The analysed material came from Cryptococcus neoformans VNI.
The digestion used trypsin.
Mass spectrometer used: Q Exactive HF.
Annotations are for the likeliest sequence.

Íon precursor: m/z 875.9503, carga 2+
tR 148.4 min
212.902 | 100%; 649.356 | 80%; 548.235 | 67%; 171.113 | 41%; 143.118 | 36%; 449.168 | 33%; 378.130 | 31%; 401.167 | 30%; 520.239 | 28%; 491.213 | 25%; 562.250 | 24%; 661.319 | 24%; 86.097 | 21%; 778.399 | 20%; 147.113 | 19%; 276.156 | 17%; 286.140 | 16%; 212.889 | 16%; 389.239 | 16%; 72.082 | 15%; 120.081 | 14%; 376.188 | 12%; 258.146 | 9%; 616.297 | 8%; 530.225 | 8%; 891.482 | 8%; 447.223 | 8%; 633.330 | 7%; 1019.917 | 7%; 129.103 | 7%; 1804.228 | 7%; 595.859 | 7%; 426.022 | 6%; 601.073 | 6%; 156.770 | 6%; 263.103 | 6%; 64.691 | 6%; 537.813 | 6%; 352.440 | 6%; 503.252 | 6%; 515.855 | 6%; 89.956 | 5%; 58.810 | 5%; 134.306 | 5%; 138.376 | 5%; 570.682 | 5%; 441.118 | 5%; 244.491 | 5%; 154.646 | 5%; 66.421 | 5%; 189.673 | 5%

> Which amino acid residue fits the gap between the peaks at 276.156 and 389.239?
The residue mass of leucine or isoleucine (L/I) is 113.084, which matches the gap of 113.083.

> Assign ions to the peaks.
  147.113 y1 +K
  276.156 y2 +E
  389.239 y3 +L
  649.356 y5 +PY
  778.399 y6 +E
  891.482 y7 +L
  171.113 b2 +AV
  286.140 b3 +D
  401.167 b4 +D
  548.235 b5 +F
  661.319 b6 +I
  129.103 y1-H2O
  530.225 b5-H2O
  143.118 a2
  258.146 a3
  520.239 a5
  263.103 internal DF
  376.188 internal DFI
  378.130 internal DDF
  447.223 internal DFIA
  491.213 internal DDFI
  503.252 internal LEPY
  72.082 Imm-V
  86.097 Imm-L/I
  120.081 Imm-F

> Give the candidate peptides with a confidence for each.
AVDDFIAQLEPYLEK
Probability: 99%
Not ruled out: none close